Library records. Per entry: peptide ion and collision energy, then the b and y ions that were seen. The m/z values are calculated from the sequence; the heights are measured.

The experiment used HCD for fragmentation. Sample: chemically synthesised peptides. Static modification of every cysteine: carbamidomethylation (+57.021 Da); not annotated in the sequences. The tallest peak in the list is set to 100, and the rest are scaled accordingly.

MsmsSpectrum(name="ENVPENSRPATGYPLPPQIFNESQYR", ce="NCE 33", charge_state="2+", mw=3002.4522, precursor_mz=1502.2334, m_z=np.array([175.119,244.093,338.182,553.273,682.315,926.433,943.427,1161.087,1161.579,1218.109,1281.622,1378.675,1380.691,1415.655,1437.712,1588.812,1625.792,1751.875]), y=np.array([65.8,24.9,14.9,67.3,14.1,47.8,15.8,20.7,16.3,71.0,18.4,100.0,18.3,23.5,47.4,56.5,62.7,16.0]), assignment=["y1","b2","y2","y4","y5","b8","y7","y20^2","b21^2","y21^2","y10","y11","y24^2","b13","y25^2","y13","b15","y14"])

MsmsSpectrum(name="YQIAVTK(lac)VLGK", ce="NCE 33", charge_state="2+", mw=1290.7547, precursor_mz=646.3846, m_z=np.array([147.113,204.134,292.129,317.218,405.213,416.287,444.282,476.250,575.319,616.403,717.451,816.519,876.483,887.556,1000.640,1128.699]), y=np.array([3.0,11.5,100.0,16.0,13.2,12.8,1.4,4.1,0.6,8.8,30.3,25.9,0.5,60.8,62.7,1.3]), assignment=["y1","y2","b2","y3","b3","y4","y8^2","b4","b5","y5","y6","y7","b7","y8","y9","y10"])

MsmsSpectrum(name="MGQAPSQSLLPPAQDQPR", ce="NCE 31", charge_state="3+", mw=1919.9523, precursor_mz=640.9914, m_z=np.array([175.119,189.069,317.128,400.230,406.206,454.733,485.218,515.257,572.250,643.316,700.308,714.353,787.340,811.406,895.463,900.424,908.458,1013.508,1021.543]), y=np.array([18.6,4.7,15.2,18.0,19.5,100.0,6.0,5.7,3.9,13.4,12.1,11.1,5.7,31.9,0.4,18.6,77.4,10.9,2.3]), assignment=["y1","b2","b3","y3","y7^2","y8^2","b5","y4","b6","y5","b7","y6","b8","y7","y17^2","b9","y8","b10","y9"])

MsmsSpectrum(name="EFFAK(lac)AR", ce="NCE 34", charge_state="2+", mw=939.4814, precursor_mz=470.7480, m_z=np.array([175.119,246.156,259.158,277.118,332.692,446.272,517.309,664.378,811.446]), y=np.array([30.0,27.2,2.4,7.4,3.4,56.8,100.0,91.5,4.2]), assignment=["y1","y2","y4^2","b2","y5^2","y3","y4","y5","y6"])

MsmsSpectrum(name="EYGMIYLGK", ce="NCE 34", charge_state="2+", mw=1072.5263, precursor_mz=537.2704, m_z=np.array([147.113,204.134,293.113,297.186,317.218,350.135,362.707,472.749,480.282,481.175,593.366,724.406,781.428,944.491]), y=np.array([14.7,88.2,3.3,1.6,80.5,4.8,0.9,1.2,100.0,0.8,75.2,14.7,68.7,4.4]), assignment=["y1","y2","b2","y5^2","y3","b3","y6^2","y8^2","y4","b4","y5","y6","y7","y8"])

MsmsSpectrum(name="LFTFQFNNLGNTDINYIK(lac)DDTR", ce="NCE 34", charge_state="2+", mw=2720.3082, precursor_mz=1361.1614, m_z=np.array([175.119,261.160,276.167,362.207,391.194,506.221,637.334,706.337,819.421,898.446,982.484,1096.527,1108.555,1209.611,1324.638,1425.686,1539.729,1596.750,1709.834,1823.877,1937.920]), y=np.array([18.0,23.2,100.0,26.3,25.3,17.7,3.7,45.4,20.2,4.0,18.1,35.1,3.6,26.6,17.0,14.8,7.4,42.9,9.2,5.7,6.6]), assignment=["y1","b2","y2","b3","y3","y4","b5","y5","y6","b7","y7","y8","b18^2","y9","y10","y11","y12","y13","y14","y15","y16"])

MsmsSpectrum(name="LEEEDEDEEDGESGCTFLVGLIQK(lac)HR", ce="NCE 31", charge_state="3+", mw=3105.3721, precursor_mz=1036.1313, m_z=np.array([175.119,243.134,312.178,320.680,372.177,377.222,433.764,462.275,501.219,511.809,512.294,568.351,616.246,640.353,641.885,692.409,745.289,753.437,800.935,860.316,866.521,923.542,937.483,989.358,994.997,1022.611,1118.401,1135.695,1233.428,1282.763,1290.449,1383.811,1398.108,1419.492,1506.524,1600.863]), y=np.array([29.4,92.2,25.7,1.4,36.1,13.5,1.5,38.1,13.4,26.6,24.8,7.6,25.8,42.6,10.3,4.9,8.9,33.8,1.5,8.0,13.1,100.0,6.3,7.0,4.3,34.8,1.0,28.1,9.4,11.2,0.9,13.5,7.8,5.5,0.7,0.8]), assignment=["y1","b2","y2","y4^2","b3","y5^2","y6^2","y7^2","b4","y8^2","y3","y9^2","b5","y4","y10^2","y11^2","b6","y5","y13^2","b7","y6","y7","y16^2","b8","y17^2","y8","b9","y9","b10","y10","b11","y11","b24^2","b12","b13","y13"])

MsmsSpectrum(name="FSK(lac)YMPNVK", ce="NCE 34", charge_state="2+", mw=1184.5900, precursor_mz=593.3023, m_z=np.array([147.113,235.108,246.181,360.224,435.224,457.277,476.252,519.768,588.317,598.287,751.381,940.423,951.497,1038.529]), y=np.array([11.9,9.0,8.8,5.5,11.5,100.0,8.0,3.3,33.6,2.5,57.9,1.4,19.0,18.4]), assignment=["y1","b2","y2","y3","b3","y4","y7^2","y8^2","y5","b4","y6","b7","y7","y8"])

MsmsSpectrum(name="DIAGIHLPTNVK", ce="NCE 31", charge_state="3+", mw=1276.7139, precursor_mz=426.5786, m_z=np.array([147.113,229.118,246.181,360.224,404.737,461.272,461.279,489.790,525.309,558.325,581.851,607.320,671.409,808.468,921.552]), y=np.array([31.7,32.3,5.7,11.0,66.9,6.1,6.1,26.9,100.0,82.3,5.5,1.0,30.0,14.9,6.6]), assignment=["y1","b2","y2","y3","y7^2","y4","y8^2","y9^2","y10^2","y5","y11^2","b6","y6","y7","y8"])